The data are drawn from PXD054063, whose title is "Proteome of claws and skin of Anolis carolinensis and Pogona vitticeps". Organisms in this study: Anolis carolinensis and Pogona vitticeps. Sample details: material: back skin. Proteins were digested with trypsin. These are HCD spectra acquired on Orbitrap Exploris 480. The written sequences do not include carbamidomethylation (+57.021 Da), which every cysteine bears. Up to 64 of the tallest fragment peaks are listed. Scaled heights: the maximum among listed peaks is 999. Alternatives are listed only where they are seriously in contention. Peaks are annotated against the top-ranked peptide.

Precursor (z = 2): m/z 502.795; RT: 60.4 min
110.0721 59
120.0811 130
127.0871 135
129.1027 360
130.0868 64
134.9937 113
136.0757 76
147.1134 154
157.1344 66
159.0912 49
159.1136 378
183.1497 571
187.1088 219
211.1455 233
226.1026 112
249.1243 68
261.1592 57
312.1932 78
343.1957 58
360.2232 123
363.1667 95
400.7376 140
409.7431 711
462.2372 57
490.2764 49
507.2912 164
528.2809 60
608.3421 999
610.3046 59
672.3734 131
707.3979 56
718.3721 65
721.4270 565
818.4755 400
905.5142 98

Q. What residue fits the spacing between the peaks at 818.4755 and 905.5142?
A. The interval measures 87.0387 and matches serine (S), residue mass 87.0320.

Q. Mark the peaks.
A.
- 147.1134: y1
- 360.2232: y3
- 507.2912: y4
- 608.3421: y5
- 721.4270: y6
- 818.4755: y7
- 409.7431: y7²⁺
- 905.5142: y8
- 187.1088: b2
- 129.1027: y1-H2O
- 130.0868: y1-NH3
- 343.1957: y3-NH3
- 400.7376: y7-H2O²⁺
- 159.1136: a2
- 183.1497: int(PL-CO)
- 211.1455: int(PL)
- 249.1243: int(TF)
- 312.1932: int(PLT)
- 363.1667: int(TFN)
- 462.2372: int(TFNV)
- 672.3734: int(PLTFNV)
- 120.0811: immonium F

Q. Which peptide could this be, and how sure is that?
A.
- VSPLTFNVK, probability 99%

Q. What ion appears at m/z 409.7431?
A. What appears at m/z 409.7431 is y7²⁺, namely the last 7 residues (PLTFNVK), charge 2+.